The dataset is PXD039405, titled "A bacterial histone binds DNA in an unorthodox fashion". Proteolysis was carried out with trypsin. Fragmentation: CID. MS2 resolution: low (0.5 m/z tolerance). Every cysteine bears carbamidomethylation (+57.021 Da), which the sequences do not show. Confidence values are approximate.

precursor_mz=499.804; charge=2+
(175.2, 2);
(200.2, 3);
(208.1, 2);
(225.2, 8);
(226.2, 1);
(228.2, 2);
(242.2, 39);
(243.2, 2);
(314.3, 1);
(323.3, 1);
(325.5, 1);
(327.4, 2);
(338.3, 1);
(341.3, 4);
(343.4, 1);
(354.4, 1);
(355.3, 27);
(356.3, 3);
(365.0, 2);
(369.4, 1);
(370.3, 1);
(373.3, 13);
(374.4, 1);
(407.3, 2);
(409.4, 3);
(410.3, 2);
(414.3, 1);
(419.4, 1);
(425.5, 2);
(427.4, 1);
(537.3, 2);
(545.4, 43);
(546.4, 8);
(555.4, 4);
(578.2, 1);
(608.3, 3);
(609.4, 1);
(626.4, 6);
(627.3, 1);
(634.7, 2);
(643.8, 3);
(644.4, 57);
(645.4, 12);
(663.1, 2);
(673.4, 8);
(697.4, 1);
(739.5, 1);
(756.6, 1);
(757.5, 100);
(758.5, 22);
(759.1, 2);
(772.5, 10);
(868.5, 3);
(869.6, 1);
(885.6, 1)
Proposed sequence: IQIVTAPTR
Probability: 99%
Theoretical neutral mass: 997.5920 Da
Share of listed intensity explained: 81%
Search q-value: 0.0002
Protein's organism: Bdellovibrio bacteriovorus
Precursor neutral mass: 997.593 Da
Annotated peaks:
225.2 b2-NH3
242.2 b2
327.4 a3
355.3 b3
356.3 b3 13C
373.3 y3
374.4 y3 13C
537.3 b5-H2O
545.4 y5
546.4 y5 13C
555.4 b5
608.3 b6-H2O
644.4 y6
645.4 y6 13C
757.5 y7
758.5 y7 13C
868.5 y8-NH3
869.6 y8-NH3 13C